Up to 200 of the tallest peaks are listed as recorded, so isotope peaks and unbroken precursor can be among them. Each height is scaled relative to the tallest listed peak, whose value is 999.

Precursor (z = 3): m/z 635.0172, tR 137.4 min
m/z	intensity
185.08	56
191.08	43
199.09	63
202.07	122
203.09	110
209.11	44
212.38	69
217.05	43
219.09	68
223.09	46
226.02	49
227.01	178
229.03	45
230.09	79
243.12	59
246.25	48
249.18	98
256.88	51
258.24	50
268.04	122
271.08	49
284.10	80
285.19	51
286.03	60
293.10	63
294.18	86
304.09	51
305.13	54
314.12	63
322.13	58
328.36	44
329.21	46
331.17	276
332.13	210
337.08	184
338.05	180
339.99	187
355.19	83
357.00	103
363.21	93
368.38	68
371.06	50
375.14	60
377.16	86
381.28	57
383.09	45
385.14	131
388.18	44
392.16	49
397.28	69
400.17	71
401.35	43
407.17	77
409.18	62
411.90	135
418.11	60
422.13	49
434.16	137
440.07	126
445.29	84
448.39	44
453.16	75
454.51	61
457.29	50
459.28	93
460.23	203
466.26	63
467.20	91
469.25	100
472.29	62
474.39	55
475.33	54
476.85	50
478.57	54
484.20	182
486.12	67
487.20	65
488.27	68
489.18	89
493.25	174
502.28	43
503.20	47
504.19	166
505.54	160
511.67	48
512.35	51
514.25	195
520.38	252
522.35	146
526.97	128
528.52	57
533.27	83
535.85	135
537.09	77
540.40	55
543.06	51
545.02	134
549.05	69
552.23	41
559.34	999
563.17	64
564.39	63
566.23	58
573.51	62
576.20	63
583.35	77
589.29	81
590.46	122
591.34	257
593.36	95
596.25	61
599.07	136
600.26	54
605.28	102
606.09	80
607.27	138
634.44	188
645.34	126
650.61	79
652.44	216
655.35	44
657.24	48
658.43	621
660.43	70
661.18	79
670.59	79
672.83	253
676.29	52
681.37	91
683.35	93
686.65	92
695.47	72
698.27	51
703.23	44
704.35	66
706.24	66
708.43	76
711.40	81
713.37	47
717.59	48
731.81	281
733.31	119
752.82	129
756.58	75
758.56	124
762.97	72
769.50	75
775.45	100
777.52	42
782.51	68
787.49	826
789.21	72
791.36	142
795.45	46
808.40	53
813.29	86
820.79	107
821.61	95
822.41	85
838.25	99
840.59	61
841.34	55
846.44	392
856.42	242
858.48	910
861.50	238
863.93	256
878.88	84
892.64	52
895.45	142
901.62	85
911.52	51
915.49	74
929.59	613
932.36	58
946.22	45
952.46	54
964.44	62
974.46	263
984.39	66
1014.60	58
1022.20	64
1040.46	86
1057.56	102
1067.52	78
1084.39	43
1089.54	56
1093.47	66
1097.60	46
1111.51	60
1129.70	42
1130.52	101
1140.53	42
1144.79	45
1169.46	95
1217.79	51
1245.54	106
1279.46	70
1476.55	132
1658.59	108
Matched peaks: 331.17: y3 +LAK, 460.23: y4 +E, 559.34: y5 +V, 658.43: y6 +V, 787.49: y7 +E, 858.48: y8 +A, 929.59: y9 +A, 1057.56: y10 +Q, 782.51: y15²⁺, 895.45: y17²⁺ +PE, 590.46: b5, 704.35: b6 +N, 775.45: b7 +A, 846.44: b8 +A, 974.46: b9 +Q, 1245.54: b12 +AAE, 672.83: b13²⁺ +V, 878.88: b17²⁺, 322.13: b3-H2O, 514.25: b10-H2O²⁺
First choice: LPELHNAAQAAEVVELAK
How sure: 0.99
Mods: none | Chemical formula: C84H139N23O27 | Theoretical neutral mass: 1902.0211 Da | Precursor mass error: +4.6 ppm | Cleavages seen: 14 of 17

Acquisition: Origin (species): Leishmania donovani. Sample conditions: strain: HU3; material: promastigote cells; time: mid-logarithmic growth phase; medium: RPMI with 10% fetal bovine serum and hemin. Digestion enzyme: trypsin. Instrument: LTQ Orbitrap Velos. Expect fragment mass errors of up to 0.5 m/z.